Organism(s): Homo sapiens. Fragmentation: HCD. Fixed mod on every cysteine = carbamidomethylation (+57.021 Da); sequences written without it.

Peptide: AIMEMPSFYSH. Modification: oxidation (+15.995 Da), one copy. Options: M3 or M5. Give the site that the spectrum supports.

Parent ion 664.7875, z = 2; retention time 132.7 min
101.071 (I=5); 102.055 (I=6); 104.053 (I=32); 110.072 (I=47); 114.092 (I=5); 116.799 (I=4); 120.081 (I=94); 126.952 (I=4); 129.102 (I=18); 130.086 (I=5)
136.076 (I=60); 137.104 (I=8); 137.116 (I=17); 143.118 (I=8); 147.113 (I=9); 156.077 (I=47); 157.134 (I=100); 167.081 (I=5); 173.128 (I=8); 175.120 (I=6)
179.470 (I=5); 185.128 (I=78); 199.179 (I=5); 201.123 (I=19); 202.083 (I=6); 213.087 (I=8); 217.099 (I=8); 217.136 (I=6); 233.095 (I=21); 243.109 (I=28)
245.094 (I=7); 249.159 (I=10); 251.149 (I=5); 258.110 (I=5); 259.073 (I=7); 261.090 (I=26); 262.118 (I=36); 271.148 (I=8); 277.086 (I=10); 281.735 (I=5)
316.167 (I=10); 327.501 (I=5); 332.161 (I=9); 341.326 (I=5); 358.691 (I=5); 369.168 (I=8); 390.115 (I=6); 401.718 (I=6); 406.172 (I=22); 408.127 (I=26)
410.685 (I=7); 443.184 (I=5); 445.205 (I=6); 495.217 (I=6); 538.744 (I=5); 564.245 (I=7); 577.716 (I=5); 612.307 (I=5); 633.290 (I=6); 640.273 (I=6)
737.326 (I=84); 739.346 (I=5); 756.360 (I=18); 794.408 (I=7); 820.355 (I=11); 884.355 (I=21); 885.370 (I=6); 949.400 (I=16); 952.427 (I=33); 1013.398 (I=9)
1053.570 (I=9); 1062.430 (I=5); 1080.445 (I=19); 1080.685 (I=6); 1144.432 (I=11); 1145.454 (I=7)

The site is M5, and the peptide is written AIMEM[+15.9949]PSFYSH. It is M5, and not M3, that fits b(3) at 316.167, y(7) at 884.355 and y(8) at 1013.398.

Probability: 0.99
Assignments:
mz,ion
102.055,Imm-E
104.053,Imm-M
110.072,Imm-H
120.081,Imm-F
136.076,Imm-Y
156.077,y(1)
157.134,a(2)
185.128,b(2)
217.099,internal M[+15.9949]P-CO
233.095,internal ME-CO
243.109,y(2)
245.094,internal M[+15.9949]P
259.073,internal EM[+15.9949]-H2O
261.090,internal ME
277.086,internal EM[+15.9949]
316.167,b(3)
332.161,internal PSF
369.168,y(6)(2+)
390.115,internal MEM[+15.9949]-H2O
406.172,y(3)
408.127,internal MEM[+15.9949]
445.205,b(4)
640.273,y(5)
737.326,y(6)
884.355,y(7)
949.400,y(8)-CH4SO
1013.398,y(8)
1080.445,y(9)-CH4SO
1144.432,y(9)